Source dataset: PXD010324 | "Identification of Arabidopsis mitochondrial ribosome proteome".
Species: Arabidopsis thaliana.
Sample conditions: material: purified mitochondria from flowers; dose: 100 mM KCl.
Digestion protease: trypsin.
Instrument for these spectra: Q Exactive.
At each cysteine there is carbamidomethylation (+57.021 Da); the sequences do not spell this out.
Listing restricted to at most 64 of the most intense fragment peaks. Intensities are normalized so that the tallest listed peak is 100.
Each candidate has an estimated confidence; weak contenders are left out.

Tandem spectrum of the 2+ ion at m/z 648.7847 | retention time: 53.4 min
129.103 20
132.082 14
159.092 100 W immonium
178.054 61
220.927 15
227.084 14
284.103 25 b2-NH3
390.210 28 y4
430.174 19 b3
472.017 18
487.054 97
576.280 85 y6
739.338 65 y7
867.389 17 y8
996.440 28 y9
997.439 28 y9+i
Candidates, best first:
* WNEQYGEGGTR, probability 0.99
Molecular formula: C55H77N17O20
Bonds covered: 5 of 10
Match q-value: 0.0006
Neutral mass: 1295.555 Da